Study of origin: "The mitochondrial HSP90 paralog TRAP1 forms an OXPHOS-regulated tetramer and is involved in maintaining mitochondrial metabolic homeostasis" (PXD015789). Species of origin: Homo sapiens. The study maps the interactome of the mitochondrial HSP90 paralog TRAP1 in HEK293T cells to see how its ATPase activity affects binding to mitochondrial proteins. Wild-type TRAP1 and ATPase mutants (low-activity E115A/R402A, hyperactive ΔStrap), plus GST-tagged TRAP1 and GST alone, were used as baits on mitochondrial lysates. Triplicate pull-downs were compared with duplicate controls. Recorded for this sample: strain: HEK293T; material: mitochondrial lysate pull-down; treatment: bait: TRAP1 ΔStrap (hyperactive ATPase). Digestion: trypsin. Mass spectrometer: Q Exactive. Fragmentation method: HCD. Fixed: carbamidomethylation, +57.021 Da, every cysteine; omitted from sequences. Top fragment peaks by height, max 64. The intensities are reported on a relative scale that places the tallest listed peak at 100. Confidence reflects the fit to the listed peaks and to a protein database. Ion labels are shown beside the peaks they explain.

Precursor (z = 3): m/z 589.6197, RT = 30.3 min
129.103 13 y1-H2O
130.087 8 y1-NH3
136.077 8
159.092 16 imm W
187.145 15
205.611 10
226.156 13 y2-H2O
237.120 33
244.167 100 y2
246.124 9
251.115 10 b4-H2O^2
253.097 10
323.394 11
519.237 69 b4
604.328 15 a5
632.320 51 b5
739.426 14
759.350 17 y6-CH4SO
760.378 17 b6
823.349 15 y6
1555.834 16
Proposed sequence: RM[Oxidation]NTLQAIWM[Oxidation]MDPK, probability 50%; alternatively RM[Oxidation]NTLQAIWMM[Oxidation]DPK, probability 40%
Protein's organism: Homo sapiens; Precursor neutral mass: 1765.837 Da